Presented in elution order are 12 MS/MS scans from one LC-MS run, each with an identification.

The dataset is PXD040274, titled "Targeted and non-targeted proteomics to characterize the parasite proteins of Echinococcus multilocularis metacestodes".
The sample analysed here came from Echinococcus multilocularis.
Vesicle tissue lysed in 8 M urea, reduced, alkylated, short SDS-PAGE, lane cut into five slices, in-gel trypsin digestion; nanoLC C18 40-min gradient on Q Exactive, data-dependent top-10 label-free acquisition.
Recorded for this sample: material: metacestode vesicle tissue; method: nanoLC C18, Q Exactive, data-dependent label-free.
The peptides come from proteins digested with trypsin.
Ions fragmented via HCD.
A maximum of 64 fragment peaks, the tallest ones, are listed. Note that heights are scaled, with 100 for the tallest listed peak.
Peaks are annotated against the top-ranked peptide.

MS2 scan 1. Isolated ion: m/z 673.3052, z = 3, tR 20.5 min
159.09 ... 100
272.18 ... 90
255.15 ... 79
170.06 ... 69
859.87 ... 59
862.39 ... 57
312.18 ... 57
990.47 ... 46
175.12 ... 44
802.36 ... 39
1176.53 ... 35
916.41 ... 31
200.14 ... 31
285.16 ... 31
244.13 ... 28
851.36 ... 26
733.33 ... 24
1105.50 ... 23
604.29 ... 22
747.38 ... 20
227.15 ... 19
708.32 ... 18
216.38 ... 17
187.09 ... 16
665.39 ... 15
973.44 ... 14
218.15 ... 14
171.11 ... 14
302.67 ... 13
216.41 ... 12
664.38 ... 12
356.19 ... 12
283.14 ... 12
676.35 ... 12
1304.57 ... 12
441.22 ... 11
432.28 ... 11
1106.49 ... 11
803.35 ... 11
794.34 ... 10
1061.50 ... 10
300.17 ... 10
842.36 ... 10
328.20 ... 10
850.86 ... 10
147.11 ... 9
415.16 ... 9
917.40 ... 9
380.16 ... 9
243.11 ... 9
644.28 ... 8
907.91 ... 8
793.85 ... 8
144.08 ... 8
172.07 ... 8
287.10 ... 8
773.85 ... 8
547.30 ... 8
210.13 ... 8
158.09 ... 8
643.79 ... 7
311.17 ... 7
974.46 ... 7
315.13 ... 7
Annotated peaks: 175.12: y1 +R, 312.18: y2 +H, 441.22: y3 +E, 604.29: y4 +Y, 733.33: y5 +E, 990.47: y7 +KE, 1105.50: y8 +D, 1176.53: y9 +A, 1304.57: y10 +Q, 773.85: y12^2 +NQ, 802.36: y13^2 +G, 859.87: y14^2 +D, 916.41: y15^2 +L, 300.17: b2 +WL, 158.09: y1-NH3, 973.44: y7-NH3, 643.79: y10-H2O^2, 644.28: y10-NH3^2, 708.32: y11-NH3^2, 793.85: y13-NH3^2, 850.86: y14-H2O^2, 851.36: y14-NH3^2, 907.91: y15-NH3^2, 272.18: a2, 172.07: internal GN, 243.11: internal NQ, 244.13: internal DK, 287.10: internal DGN, 315.13: internal QAD, 415.16: internal DGNQ, 159.09: imm. W
Peptide: WLDGNQQADKEEYEHR
Est. probability: 99%
Modified residues: none; Bond coverage: 13 of 15; Order taken from the database: N5-Q6, K10-E11

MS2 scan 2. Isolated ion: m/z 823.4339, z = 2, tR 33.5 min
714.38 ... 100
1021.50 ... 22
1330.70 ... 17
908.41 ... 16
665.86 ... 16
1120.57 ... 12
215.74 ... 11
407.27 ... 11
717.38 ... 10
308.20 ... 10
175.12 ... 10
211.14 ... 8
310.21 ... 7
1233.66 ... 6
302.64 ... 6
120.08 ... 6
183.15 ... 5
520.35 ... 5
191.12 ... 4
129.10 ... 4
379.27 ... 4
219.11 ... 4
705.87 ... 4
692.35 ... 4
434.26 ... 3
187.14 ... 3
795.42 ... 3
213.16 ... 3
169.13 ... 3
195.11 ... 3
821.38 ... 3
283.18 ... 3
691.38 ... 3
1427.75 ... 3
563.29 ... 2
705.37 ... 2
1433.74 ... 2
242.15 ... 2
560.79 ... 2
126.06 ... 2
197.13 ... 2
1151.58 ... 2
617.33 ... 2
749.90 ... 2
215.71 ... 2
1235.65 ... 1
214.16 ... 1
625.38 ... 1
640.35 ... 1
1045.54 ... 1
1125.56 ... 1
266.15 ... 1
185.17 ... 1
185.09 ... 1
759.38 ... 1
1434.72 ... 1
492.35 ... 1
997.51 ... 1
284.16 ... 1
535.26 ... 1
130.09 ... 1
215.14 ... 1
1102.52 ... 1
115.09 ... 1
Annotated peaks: 175.12: y1 +R, 434.26: y3 +MK, 563.29: y4 +E, 692.35: y5 +E, 821.38: y6 +E, 908.41: y7 +S, 1021.50: y8 +I, 1120.57: y9 +V, 560.79: y9^2, 1233.66: y10 +L, 617.33: y10^2, 1330.70: y11 +P, 665.86: y11^2, 1427.75: y12 +P, 714.38: y12^2, 749.90: y13^2 +A, 219.11: b2 +FA, 625.38: b6, 705.37: y12-H2O^2, 705.87: y12-NH3^2, 191.12: a2, 183.15: internal PL-CO, 185.17: internal LV-CO, 195.11: internal PP, 211.14: internal PL, 213.16: internal LV, 266.15: internal APP, 308.20: internal PPL, 310.21: internal PLV, 407.27: internal PPLV, 520.35: internal PPLVI, 120.08: imm. F
Peptide: FAPPLVISEEEMKR
Est. probability: 99%
Modified residues: none; Bond coverage: 12 of 13; Order taken from the database: M12-K13

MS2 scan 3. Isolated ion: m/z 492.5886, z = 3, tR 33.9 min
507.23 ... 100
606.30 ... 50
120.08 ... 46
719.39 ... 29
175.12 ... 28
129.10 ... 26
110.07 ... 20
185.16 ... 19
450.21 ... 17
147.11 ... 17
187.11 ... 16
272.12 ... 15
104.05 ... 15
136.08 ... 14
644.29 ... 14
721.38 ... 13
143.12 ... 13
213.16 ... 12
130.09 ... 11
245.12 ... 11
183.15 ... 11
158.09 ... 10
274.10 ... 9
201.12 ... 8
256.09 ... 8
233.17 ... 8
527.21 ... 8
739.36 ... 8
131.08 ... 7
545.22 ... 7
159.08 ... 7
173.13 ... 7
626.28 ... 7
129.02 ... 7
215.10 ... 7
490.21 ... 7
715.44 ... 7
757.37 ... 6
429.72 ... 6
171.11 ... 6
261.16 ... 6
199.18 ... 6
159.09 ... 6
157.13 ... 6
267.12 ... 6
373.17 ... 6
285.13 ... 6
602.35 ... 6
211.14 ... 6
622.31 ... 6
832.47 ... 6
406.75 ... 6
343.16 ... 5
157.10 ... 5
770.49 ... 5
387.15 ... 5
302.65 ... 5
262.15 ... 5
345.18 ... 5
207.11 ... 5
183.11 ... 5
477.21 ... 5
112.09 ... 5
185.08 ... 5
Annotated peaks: 175.12: y1 +R, 262.15: y2 +S, 450.21: y4 +GM, 507.23: y5 +G, 606.30: y6 +V, 719.39: y7 +L, 832.47: y8 +I, 159.08: b2 +AS, 274.10: b3 +D, 373.17: b4 +V, 545.22: b6 +GD, 644.29: b7 +V, 757.37: b8 +I, 158.09: y1-NH3, 245.12: y2-NH3, 490.21: y5-NH3, 256.09: b3-H2O, 527.21: b6-H2O, 626.28: b7-H2O, 739.36: b8-H2O, 131.08: a2, 345.18: a4, 129.10: internal VG-CO, 157.10: internal VG, 185.16: internal VI-CO, 187.11: internal DV-CO, 213.16: internal VI, 215.10: internal DV, 272.12: internal DVG, 387.15: internal DVGD, 104.05: imm. M, 112.09: imm. R-NH3
Peptide: ASDVGDVILVGGMSR
Est. probability: 99%
Modified residues: none; Bond coverage: 11 of 14; Order taken from the database: A1-S2, G5-D6, G12-M13

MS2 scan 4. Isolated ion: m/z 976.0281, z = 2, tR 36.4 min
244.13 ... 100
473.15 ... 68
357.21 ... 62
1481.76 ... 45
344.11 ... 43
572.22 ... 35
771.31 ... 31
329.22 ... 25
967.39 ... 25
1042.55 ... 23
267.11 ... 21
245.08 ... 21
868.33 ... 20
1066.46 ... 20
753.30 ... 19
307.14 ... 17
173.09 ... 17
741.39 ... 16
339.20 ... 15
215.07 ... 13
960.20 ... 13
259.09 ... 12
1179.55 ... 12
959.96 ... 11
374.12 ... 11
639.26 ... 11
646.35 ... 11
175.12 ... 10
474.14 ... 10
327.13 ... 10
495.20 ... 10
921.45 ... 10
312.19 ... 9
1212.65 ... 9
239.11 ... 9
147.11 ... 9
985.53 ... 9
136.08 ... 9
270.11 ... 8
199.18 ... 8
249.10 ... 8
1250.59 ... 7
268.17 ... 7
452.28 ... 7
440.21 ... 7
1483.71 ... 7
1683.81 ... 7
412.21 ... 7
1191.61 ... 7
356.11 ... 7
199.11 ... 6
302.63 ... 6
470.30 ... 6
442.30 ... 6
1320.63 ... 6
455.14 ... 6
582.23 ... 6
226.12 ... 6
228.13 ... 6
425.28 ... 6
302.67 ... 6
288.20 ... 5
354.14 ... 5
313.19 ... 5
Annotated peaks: 147.11: y1 +K, 646.35: y6, 985.53: y9 +PEI, 1042.55: y10 +G, 1212.65: y12 +GI, 1481.76: y15 +PGD, 741.39: y15^2, 173.09: b2 +TA, 244.13: b3 +A, 357.21: b4 +L, 470.30: b5 +I, 226.12: b3-H2O, 339.20: b4-H2O, 452.28: b5-H2O, 329.22: a4, 442.30: a5, 228.13: internal GIG, 268.17: internal IPG, 270.11: internal PGD, 327.13: internal PGDG, 440.21: internal PGDGI
Peptide: TAALIPGDGIGPEISNAVQK
Est. probability: 90%
Modified residues: none; Bond coverage: 9 of 19; Order taken from the database: T1-A2, P6-D8, G9-I10, P12-I14, S15-Q19

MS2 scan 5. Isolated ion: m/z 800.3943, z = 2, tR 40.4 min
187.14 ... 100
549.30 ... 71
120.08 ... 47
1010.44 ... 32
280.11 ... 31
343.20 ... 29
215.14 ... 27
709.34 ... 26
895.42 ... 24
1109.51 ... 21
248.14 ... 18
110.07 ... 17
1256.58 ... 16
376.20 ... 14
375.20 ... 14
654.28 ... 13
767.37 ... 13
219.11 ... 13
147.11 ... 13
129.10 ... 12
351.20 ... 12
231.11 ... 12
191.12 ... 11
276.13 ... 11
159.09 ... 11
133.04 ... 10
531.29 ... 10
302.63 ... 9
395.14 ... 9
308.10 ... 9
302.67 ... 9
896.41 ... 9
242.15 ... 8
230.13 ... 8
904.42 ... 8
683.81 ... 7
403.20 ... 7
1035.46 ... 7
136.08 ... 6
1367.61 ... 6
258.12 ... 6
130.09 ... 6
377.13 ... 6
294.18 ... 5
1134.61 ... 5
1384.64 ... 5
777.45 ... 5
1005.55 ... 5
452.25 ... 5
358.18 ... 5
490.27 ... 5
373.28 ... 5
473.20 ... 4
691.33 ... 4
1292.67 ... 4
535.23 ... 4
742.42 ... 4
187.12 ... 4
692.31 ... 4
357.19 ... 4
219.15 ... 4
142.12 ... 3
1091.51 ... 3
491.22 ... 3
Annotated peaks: 147.11: y1 +K, 373.28: y3 +LL, 777.45: y7, 1005.55: y9 +EV, 1134.61: y10 +E, 1292.67: y12 +SA, 308.10: b2 +C[+57.0215]F, 395.14: b3 +S, 129.10: y1-H2O, 130.09: y1-NH3, 377.13: b3-H2O, 133.04: a1, 280.11: a2, 120.08: imm. F
Peptide: C[+57.0215]FSAEEVSSMVLLK
Est. probability: 90%
Modified residues: carbamidomethylation on C1; Bond coverage: 7 of 13; Order taken from the database: C1-F2, E6-V7, S8-V11
Likely also present: TIQFVDWC[+57.0215]PTGFK/2 at m/z 799.89, with 215.14: b2, 294.18: y2, 343.20: b3, 351.20: y3, 452.25: y4, 490.27: b4, 549.30: y5, 709.34: y6, 895.42: y7, 1010.44: y8, 1109.51: y9, 1384.64: y11

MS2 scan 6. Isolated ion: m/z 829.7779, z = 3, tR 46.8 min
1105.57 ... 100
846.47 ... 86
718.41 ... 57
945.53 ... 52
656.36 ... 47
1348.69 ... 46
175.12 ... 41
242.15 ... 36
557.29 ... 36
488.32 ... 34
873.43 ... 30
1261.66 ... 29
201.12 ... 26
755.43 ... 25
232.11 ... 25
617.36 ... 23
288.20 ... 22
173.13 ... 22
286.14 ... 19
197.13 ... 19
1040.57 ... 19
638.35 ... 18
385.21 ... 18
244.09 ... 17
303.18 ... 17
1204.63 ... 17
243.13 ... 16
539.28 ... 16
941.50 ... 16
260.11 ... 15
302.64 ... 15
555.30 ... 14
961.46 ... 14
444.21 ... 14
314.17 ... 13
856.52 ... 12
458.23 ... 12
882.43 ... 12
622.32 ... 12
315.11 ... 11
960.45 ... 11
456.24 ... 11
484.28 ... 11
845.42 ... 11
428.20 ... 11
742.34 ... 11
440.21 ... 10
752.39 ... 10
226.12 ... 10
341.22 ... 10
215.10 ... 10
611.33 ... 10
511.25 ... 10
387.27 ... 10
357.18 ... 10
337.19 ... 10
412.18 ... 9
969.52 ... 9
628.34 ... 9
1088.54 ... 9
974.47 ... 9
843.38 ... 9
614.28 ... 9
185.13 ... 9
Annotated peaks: 175.12: y1 +R, 288.20: y2 +L, 387.27: y3 +V, 488.32: y4 +T, 617.36: y5 +E, 718.41: y6 +T, 846.47: y7 +Q, 945.53: y8 +V, 1105.57: y9 +C[+57.0215], 1204.63: y10 +V, 1261.66: y11 +G, 1348.69: y12 +S, 201.12: b2 +VT, 444.21: b5 +DGA, 557.29: b6 +L, 656.36: b7 +V, 755.43: b8 +V, 969.52: b10 +VD, 1040.57: b11 +A, 1088.54: y9-NH3, 539.28: b6-H2O, 638.35: b7-H2O, 173.13: a2, 185.13: internal AL, 215.10: internal VD, 232.11: internal VC[+57.0215]-CO, 242.15: internal GAL, 244.09: internal DGA, 260.11: internal VC[+57.0215], 286.14: internal VDA, 314.17: internal VVD, 341.22: internal GALV, 357.18: internal DGAL, 385.21: internal VVDA, 458.23: internal VQTE
Peptide: VTDGALVVVDAVSGVC[+57.0215]VQTETVLR
Est. probability: 99%
Modified residues: carbamidomethylation on C16; Bond coverage: 19 of 23; Order taken from the database: V1-T2, D3-A5, V9-D10

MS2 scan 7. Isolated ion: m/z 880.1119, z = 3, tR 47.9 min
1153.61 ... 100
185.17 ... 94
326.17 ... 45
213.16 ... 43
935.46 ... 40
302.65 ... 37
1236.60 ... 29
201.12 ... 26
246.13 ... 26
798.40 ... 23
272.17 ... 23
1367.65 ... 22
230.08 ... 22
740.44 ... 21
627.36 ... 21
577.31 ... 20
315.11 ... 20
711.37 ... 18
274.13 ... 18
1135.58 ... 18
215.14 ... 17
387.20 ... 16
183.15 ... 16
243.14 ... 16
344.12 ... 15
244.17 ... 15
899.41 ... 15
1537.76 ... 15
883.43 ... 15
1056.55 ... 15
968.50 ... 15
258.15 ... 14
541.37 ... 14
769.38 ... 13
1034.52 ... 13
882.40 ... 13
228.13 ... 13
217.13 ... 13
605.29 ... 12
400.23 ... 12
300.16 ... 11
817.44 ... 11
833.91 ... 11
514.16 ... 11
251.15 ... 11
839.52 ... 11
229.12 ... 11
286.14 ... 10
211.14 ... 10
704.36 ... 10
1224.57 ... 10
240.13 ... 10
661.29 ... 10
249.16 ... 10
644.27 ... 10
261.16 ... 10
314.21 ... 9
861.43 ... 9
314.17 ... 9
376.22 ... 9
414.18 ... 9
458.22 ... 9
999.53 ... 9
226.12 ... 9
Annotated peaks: 376.22: y3 +TQK, 711.37: y6 +YTA, 798.40: y7 +S, 935.46: y8 +H, 1034.52: y9 +V, 1135.58: y10 +T, 1236.60: y11 +T, 1367.65: y12 +M, 1537.76: y14 +GL, 769.38: y14^2, 833.91: y15^2 +E, 883.43: y16^2 +V, 968.50: y18^2 +GI, 213.16: b2 +VI, 258.15: y2-NH3, 185.17: a2, 286.14: internal VEG, 300.16: internal EGL, 344.12: internal NDN
Peptide: VINDNFGIVEGLMTTVHSYTATQK
Est. probability: 99%
Modified residues: none; Bond coverage: 13 of 23; Order taken from the database: V1-I2, N3-F6, G7-I8, G11-L12, Y19-A21, T22-K24

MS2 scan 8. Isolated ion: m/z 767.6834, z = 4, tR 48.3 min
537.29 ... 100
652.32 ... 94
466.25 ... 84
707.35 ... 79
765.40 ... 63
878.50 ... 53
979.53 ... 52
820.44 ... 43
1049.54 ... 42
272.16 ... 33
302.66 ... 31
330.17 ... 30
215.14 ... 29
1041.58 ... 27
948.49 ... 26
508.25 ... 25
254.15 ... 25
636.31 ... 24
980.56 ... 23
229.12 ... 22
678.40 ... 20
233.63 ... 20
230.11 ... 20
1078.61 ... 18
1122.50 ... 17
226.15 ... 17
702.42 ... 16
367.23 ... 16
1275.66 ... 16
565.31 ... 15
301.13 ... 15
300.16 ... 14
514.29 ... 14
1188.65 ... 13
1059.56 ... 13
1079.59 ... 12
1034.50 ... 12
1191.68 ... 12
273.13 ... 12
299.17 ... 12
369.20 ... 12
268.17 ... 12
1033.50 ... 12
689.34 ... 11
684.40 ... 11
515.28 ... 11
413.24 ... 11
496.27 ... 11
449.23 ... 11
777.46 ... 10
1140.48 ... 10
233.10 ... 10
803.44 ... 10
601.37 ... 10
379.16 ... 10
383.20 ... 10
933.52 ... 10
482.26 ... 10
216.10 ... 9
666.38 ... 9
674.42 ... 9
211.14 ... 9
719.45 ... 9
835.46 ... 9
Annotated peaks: 369.20: y3 +GHR, 466.25: y4 +P, 233.63: y4^2, 537.29: y5 +A, 652.32: y6 +D, 765.40: y7 +I, 383.20: y7^2, 979.53: y9 +TI, 1078.61: y10 +V, 1191.68: y11 +L, 272.16: b3 +GIT, 684.40: b7, 449.23: y4-NH3, 254.15: b3-H2O, 367.23: b4-H2O, 482.26: b5-H2O, 666.38: b7-H2O, 215.14: internal IT, 226.15: internal PK, 229.12: internal ID, 300.16: internal DIA, 330.17: internal TID, 413.24: internal IDIA, 601.37: internal PKYLV, 702.42: internal PKYLVT
Peptide: GITIDIALWKFETPKYLVTIIDAPGHR
Est. probability: 90%
Modified residues: none; Bond coverage: 10 of 26; Order taken from the database: G1-T3, I4-A7, L8-Y16, T19-I20, G25-R27

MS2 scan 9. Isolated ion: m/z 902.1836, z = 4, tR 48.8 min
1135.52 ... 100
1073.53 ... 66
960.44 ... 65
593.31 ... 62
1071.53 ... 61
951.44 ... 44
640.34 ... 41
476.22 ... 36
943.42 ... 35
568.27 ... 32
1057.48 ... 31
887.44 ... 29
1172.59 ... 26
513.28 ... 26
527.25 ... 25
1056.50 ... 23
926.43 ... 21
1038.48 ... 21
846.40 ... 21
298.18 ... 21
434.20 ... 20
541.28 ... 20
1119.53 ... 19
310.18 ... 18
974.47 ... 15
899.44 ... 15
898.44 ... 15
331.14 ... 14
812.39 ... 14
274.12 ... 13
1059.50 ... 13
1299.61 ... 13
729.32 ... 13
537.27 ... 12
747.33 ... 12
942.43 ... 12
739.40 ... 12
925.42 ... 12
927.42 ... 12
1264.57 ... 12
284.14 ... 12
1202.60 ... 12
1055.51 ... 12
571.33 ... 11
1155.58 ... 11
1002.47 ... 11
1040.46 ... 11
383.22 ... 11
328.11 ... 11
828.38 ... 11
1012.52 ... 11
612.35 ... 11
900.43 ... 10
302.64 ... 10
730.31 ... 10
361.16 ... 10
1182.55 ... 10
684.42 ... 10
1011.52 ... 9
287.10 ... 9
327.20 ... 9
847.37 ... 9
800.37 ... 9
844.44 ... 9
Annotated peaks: 310.18: y2 +YK, 593.31: y4 +PW, 951.44: y7 +PNM[+15.9949], 476.22: y7^2, 1038.48: y8 +S, 1135.52: y9 +P, 568.27: y9^2, 1264.57: y10 +E, 1040.46: y17^2, 434.20: b4, 747.33: b7 +PDT, 846.40: b8 +V, 960.44: b9 +N, 1073.53: b10 +I, 1172.59: b11 +V, 887.44: y7-CH4SO, 974.47: y8-CH4SO, 1071.53: y9-CH4SO, 729.32: b7-H2O, 730.31: b7-NH3, 942.43: b9-H2O, 943.42: b9-NH3, 1055.51: b10-H2O, 1056.50: b10-NH3, 1155.58: b11-NH3, 284.14: internal PW, 287.10: internal GDN, 298.18: internal PIS, 327.20: internal VNI, 331.14: internal SGW, 527.25: internal PDTVN, 541.28: internal PISGW, 640.34: internal PISGWV
Peptide: VGYNPDTVNIVPISGWVGDNMLEPSPNM[+15.9949]PWYK
Est. probability: 90%
Modified residues: oxidation on M28; Bond coverage: 13 of 31; Order taken from the database: V1-N4, P5-T7, P12-G15, W16-L22, P26-M28, P29-W30, Y31-K32

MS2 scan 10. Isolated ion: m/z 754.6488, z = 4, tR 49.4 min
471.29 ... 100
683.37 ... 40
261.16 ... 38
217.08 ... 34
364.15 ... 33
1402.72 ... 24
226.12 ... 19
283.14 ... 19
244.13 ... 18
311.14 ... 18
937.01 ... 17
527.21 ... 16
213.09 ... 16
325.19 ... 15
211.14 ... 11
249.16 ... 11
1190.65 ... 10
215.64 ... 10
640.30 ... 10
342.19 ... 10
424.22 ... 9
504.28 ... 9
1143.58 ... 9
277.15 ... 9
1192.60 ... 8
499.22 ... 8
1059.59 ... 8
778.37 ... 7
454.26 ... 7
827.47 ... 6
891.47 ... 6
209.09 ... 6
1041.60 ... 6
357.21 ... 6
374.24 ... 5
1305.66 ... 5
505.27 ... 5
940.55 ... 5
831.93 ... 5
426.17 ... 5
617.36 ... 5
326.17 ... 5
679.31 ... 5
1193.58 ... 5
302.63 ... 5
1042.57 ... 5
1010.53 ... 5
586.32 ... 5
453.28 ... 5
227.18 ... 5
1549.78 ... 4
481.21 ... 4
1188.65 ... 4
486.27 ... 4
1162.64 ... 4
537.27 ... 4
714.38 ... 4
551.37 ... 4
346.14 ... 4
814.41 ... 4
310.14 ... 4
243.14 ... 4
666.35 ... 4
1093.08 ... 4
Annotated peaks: 261.16: y2 +NK, 374.24: y3 +L, 471.29: y4 +P, 586.32: y5 +D, 683.37: y6 +P, 342.19: y6^2, 814.41: y7 +M, 831.93: y14^2, 937.01: y16^2 +PL, 1188.65: y20^2, 217.08: b2 +TD, 364.15: b3 +F, 527.21: b4 +Y, 640.30: b5 +I, 1143.58: b9, 243.14: y2-H2O, 244.13: y2-NH3, 357.21: y3-NH3, 453.28: y4-H2O, 454.26: y4-NH3, 666.35: y6-NH3, 346.14: b3-H2O, 1093.08: b18-NH3^2, 499.22: a4, 211.14: internal PL, 213.09: internal PD, 227.18: internal IL, 249.16: internal YI-CO, 277.15: internal YI, 283.14: internal FY-CO, 310.14: internal PDP, 311.14: internal FY, 325.19: internal PLN, 326.17: internal DPL, 424.22: internal FYI, 426.17: internal DFY, 504.28: internal LDKF, 537.27: internal PDPLN, 551.37: internal PLAIR
Peptide: TDFYILDKFPLAIRPFYTMPDPLNK
Est. probability: 99%
Modified residues: none; Bond coverage: 12 of 24; Order taken from the database: T1-D2, L6-F9, P10-L11, A12-T18, N24-K25

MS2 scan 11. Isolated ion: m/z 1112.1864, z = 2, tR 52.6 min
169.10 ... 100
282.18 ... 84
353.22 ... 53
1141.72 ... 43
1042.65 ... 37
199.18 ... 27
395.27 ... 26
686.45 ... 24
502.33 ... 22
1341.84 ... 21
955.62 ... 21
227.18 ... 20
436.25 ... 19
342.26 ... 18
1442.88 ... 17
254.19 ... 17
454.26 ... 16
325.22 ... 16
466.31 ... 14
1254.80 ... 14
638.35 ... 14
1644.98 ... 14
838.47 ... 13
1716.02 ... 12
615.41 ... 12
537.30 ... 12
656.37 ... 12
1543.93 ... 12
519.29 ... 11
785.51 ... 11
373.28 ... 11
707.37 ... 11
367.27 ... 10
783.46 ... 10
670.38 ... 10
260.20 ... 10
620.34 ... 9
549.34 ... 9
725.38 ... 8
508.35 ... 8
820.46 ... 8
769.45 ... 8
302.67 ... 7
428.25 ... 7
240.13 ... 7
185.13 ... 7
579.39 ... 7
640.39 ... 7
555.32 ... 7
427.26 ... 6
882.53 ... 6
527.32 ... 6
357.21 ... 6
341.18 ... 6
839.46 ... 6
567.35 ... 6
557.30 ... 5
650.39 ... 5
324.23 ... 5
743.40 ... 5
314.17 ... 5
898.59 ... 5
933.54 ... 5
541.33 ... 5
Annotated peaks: 260.20: y2 +LK, 373.28: y3 +L, 502.33: y4 +E, 615.41: y5 +I, 686.45: y6 +A, 785.51: y7 +V, 898.59: y8 +L, 955.62: y9 +G, 1042.65: y10 +S, 1141.72: y11 +V, 1254.80: y12 +I, 1341.84: y13 +S, 1442.88: y14 +T, 1543.93: y15 +T, 1644.98: y16 +T, 1716.02: y17 +A, 227.18: b2 +II, 324.23: b3 +P, 395.27: b4 +A, 508.35: b5 +I, 579.39: b6 +A, 882.53: b9 +TTT, 199.18: a2, 367.27: a4, 282.18: internal IPA, 314.17: internal AIE, 353.22: internal PAIA, 357.21: internal AIAT, 427.26: internal AIEL, 555.32: internal PAIATT
Peptide: IIPAIATTTSIVSGLVAIELLK
Est. probability: 99%
Modified residues: none; Bond coverage: 19 of 21; Order taken from the database: L21-K22

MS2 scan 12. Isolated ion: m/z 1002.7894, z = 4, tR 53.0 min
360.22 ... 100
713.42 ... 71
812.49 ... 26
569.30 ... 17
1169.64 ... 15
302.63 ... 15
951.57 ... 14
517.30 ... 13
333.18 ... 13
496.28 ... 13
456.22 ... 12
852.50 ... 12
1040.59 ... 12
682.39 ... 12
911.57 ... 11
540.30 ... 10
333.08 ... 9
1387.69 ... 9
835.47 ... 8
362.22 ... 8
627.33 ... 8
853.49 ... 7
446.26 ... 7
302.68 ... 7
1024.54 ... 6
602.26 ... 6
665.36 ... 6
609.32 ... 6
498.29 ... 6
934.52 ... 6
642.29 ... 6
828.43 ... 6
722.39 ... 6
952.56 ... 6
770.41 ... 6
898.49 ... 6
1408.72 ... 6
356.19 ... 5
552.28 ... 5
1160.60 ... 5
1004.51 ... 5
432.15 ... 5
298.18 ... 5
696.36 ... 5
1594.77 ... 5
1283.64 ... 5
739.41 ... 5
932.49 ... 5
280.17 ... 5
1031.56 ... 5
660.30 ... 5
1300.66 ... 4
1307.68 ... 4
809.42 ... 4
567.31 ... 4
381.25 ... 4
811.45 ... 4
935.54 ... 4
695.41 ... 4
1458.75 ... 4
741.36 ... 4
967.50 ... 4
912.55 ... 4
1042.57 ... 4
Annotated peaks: 333.18: y3 +DAK, 446.26: y4 +L, 517.30: y5 +A, 713.42: y7 +PV, 812.49: y8 +V, 911.57: y9 +V, 1040.59: y10 +E, 1169.64: y11 +E, 1300.66: y12 +M, 1387.69: y13 +S, 1458.75: y14 +A, 456.22: b4, 569.30: b5 +I, 682.39: b6 +L, 739.41: b7 +G, 852.50: b8 +L, 951.57: b9 +V, 1283.64: b12 +GC[+57.0215]D, 695.41: y7-H2O, 552.28: b5-NH3, 665.36: b6-NH3, 722.39: b7-NH3, 835.47: b8-NH3, 934.52: b9-NH3, 280.17: internal ISP-H2O, 298.18: internal ISP, 333.08: internal GC[+57.0215]D, 356.19: internal NQI, 381.25: internal PVAL, 432.15: internal VGC[+57.0215]D, 540.30: internal PSLLE, 567.31: internal PVALDA, 627.33: internal PSLLES
Peptide: NVNQILGLVGC[+57.0215]DLLTISPSLLESLASMEEVVPVALDAK
Est. probability: 90%
Modified residues: carbamidomethylation on C11; Bond coverage: 18 of 37; Order taken from the database: N1-Q4, G10-D12, L13-L24, P32-V33, D36-K38